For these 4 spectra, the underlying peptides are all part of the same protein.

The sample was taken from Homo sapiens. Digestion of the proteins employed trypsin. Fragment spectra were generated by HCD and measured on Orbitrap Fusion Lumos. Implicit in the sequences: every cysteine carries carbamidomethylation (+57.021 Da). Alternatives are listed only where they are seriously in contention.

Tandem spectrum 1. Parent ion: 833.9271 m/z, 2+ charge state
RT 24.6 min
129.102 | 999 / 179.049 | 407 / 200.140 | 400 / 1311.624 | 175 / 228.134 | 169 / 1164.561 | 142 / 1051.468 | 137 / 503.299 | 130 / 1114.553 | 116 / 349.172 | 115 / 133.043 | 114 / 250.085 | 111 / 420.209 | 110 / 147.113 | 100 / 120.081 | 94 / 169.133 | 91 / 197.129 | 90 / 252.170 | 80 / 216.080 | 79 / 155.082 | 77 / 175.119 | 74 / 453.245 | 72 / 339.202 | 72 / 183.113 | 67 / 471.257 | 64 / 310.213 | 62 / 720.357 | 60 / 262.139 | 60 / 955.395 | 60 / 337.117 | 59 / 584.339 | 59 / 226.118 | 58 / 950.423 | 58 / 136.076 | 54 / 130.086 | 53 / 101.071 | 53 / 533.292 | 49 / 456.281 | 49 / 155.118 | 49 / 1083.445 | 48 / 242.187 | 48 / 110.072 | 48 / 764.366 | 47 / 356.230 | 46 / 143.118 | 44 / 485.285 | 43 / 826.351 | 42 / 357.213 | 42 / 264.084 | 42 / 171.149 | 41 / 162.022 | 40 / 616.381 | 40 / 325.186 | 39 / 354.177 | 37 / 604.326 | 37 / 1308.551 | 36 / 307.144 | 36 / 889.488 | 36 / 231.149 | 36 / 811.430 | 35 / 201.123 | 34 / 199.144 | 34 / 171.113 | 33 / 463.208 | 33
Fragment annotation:
147.11 → y1
262.14 → y2
349.17 → y3
420.21 → y4
533.29 → y5
604.33 → y6
764.37 → y7
950.42 → y9
1051.47 → y10
1164.56 → y11
1311.62 → y12
720.36 → y13(2+)
228.13 → b2
356.23 → b3
503.30 → b4
616.38 → b5
129.10 → y1-18
130.09 → y1-17
339.20 → b3-17
485.29 → b4-18
200.14 → a2
120.08 → immonium F
133.04 → immonium C(cam)
Interpretation: NLKFLTDACALASDK (near certain)

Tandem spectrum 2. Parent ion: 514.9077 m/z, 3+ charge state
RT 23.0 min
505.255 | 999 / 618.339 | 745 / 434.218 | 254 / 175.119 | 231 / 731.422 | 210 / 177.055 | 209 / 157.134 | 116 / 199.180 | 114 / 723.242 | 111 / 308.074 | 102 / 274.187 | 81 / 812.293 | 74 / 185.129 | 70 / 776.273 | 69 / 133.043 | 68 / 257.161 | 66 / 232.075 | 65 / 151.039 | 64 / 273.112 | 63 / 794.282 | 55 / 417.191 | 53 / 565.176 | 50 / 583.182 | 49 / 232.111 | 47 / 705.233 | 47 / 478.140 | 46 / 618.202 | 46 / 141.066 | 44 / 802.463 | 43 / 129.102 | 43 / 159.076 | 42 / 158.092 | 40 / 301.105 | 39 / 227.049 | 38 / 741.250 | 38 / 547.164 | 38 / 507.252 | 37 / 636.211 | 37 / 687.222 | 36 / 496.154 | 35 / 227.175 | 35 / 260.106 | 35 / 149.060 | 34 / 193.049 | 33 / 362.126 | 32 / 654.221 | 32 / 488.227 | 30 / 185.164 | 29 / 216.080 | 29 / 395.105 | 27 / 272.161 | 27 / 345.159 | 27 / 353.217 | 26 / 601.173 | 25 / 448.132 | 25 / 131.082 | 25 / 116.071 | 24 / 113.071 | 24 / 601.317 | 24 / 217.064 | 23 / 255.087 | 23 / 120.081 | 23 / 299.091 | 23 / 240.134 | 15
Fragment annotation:
175.12 → y1
274.19 → y2
434.22 → y3
505.26 → y4
618.34 → y5
731.42 → y6
802.46 → y7
308.07 → b2
395.11 → b3
496.15 → b4
583.18 → b5
654.22 → b6
741.25 → b7
812.29 → b8
158.09 → y1-17
257.16 → y2-17
417.19 → y3-17
488.23 → y4-17
601.32 → y5-17
478.14 → b4-18
565.18 → b5-18
636.21 → b6-18
723.24 → b7-18
794.28 → b8-18
133.04 → a1
131.08 → int SA-28
141.07 → int SA-18
157.13 → int AL-28
159.08 → int SA
185.13 → int AL
199.18 → int LL-28
227.18 → int LL
232.08 → int AC
232.11 → int CV-28
260.11 → int CV
272.16 → int SAL
345.16 → int LAC
Interpretation: CM[+15.9949]STSASALLACVR (near certain)

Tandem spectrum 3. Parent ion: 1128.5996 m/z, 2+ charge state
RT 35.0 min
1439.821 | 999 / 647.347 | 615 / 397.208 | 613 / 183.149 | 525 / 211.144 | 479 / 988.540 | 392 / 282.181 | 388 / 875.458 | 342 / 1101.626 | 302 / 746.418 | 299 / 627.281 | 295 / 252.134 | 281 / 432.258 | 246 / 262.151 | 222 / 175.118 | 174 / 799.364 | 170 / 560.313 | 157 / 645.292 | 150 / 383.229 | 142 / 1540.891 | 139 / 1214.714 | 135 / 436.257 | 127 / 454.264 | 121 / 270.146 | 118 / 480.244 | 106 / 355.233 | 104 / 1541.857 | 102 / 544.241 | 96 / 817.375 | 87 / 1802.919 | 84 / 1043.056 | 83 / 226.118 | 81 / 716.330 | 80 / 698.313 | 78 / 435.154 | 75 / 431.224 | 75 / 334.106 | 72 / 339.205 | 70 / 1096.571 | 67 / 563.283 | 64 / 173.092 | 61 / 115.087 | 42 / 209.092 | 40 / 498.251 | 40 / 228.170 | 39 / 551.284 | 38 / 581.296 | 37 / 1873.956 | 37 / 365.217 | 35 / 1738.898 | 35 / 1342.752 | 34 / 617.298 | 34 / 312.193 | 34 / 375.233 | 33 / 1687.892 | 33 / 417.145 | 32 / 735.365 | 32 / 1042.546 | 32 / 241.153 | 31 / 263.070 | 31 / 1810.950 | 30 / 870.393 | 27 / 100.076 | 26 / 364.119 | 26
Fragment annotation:
175.12 → y1
262.15 → y2
375.23 → y3
432.26 → y4
560.31 → y5
647.35 → y6
746.42 → y7
875.46 → y8
988.54 → y9
1101.63 → y10
1214.71 → y11
1342.75 → y12
1439.82 → y13
1540.89 → y14
1687.89 → y15
1802.92 → y16
1873.96 → y17
1042.55 → y19(2+)
173.09 → b2
270.15 → b3
383.23 → b4
454.26 → b5
716.33 → b7
817.38 → b8
252.13 → b3-18
365.22 → b4-18
436.26 → b5-18
551.28 → b6-18
698.31 → b7-18
799.36 → b8-18
355.23 → a4
183.15 → int PL-28
211.14 → int PL
226.12 → int PQ
263.07 → int DM[+15.9949]
282.18 → int PLA
312.19 → int TPL
334.11 → int ADM[+15.9949]
339.21 → int PQL
364.12 → int DM[+15.9949]T
397.21 → int PLAD
435.15 → int ADM[+15.9949]T
544.24 → int PLADM[+15.9949]
645.29 → int PLADM[+15.9949]T
Interpretation: ATPLADM[+15.9949]TPQLLLEVSQGLSR (near certain)

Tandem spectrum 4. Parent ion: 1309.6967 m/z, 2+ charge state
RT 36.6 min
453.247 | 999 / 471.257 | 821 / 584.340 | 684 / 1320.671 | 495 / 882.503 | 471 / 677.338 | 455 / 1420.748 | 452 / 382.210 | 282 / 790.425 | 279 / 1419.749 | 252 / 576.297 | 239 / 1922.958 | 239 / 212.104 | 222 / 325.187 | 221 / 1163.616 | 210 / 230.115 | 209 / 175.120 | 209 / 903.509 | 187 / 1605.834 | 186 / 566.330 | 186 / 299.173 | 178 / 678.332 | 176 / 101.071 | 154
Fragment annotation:
175.12 → y1
576.30 → y4
677.34 → y5
790.43 → y6
903.51 → y7
1320.67 → y11
1419.75 → y12
1605.83 → y14
299.17 → b3
471.26 → b5
584.34 → b6
882.50 → b10
382.21 → b4-18
453.25 → b5-18
566.33 → b6-18
212.10 → int QT-18
230.12 → int QT
101.07 → immonium Q
Interpretation: AVQTAILGGAMSVVSACVLLTQCLR (near certain)

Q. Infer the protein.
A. Talin rod domain-containing protein 1 (TLNRD1, Q9H1K6).

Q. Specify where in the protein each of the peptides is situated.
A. ATPLADMTPQLLLEVSQGLSR (169-189), NLKFLTDACALASDK (190-204), CMSTSASALLACVR (220-233), AVQTAILGGAMSVVSACVLLTQCLR (283-307).

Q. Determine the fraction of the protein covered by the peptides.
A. The coverage comes to 75 of 362 residues, or 21%.